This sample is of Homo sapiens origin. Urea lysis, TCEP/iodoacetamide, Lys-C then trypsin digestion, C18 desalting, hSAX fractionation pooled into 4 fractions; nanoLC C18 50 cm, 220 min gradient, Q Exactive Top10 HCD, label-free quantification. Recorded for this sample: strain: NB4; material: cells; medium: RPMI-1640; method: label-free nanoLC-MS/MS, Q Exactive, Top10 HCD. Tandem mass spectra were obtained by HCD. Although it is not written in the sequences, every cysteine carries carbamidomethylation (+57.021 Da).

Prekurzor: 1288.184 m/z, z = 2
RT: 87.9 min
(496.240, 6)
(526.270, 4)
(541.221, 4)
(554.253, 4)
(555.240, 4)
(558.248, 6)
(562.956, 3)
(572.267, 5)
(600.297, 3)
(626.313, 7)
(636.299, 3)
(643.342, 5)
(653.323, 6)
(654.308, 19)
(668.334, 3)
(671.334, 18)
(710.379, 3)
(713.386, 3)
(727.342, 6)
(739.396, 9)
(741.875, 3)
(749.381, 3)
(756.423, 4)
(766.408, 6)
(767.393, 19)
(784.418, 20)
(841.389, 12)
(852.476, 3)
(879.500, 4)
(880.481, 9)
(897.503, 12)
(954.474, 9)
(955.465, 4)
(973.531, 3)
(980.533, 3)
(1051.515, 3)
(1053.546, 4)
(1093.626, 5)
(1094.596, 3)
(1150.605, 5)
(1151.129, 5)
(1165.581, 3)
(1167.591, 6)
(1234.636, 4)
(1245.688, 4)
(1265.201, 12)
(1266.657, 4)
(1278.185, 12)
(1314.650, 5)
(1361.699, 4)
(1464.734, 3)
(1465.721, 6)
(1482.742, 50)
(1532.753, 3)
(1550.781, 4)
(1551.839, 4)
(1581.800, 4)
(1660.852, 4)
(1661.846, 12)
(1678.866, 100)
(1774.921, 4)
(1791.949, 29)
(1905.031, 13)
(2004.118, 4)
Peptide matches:
* LAGNSEVILPVPAFNVINGGSHAGNK | confident, 99%
Modified residues: none | Molecular formula: C114H183N33O35 | Theoretical neutral mass: 2574.3554 Da | Share of listed intensity explained: 75% | Backbone bonds with an ion: 13 of 25 | From protein: Alpha-enolase (ENO1, P06733) | Residues: 137-162 | Taxon: Homo sapiens
Matched peaks: 526.270 [y5], 727.342 [y8], 841.389 [y9], 954.474 [y10], 1053.546 [y11], 1167.591 [y12], 1314.650 [y13], 1482.742 [y15], 741.875 [y15^2], 1581.800 [y16], 1678.866 [y17], 1791.949 [y18], 1905.031 [y19], 572.267 [b6], 671.334 [b7], 784.418 [b8], 897.503 [b9], 1093.626 [b11], 1464.734 [y15-18], 1465.721 [y15-17], 1660.852 [y17-18], 1661.846 [y17-17], 1774.921 [y18-17], 554.253 [b6-18], 555.240 [b6-17], 653.323 [b7-18], 654.308 [b7-17], 766.408 [b8-18], 767.393 [b8-17], 879.500 [b9-18], 880.481 [b9-17], 643.342 [a7], 756.423 [a8]